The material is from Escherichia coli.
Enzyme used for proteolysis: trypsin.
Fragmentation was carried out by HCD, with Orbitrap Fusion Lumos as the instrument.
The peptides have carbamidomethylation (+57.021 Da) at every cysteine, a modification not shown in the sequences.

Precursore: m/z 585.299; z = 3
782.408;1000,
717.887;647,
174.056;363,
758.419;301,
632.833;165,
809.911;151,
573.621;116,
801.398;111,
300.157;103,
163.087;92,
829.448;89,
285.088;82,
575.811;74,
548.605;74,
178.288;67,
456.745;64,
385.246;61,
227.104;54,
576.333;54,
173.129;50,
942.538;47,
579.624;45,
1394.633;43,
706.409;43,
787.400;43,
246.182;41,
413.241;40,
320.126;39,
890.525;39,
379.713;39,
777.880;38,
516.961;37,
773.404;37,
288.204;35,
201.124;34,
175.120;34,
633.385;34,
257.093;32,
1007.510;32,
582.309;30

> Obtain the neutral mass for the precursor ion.
M = (m/z − 1.00728) × 3 = 1752.875 Da.

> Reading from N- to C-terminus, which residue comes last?
Lysine [K].

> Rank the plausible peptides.
W[+3.9949]EGITRPYSAEDVVK (90%)

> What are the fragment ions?
246.182 (y_2); 173.129 (y_3^2); 582.309 (y_10^2); 632.833 (y_11^2); 717.887 (y_13^2); 782.408 (y_14^2); 320.126 (b_2); 773.404 (y_14-H2O^2); 163.087 (a_1); 579.624 (parent-NH3^3); 300.157 (int. EGI)

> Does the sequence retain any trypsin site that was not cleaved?
Zero.

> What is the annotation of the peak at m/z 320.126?
At m/z 320.126: b_2, corresponding to the first 2 residues (WE), charge 1+.

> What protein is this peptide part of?
Isocitrate lyase (aceA, P0A9G6), residues 20 to 34.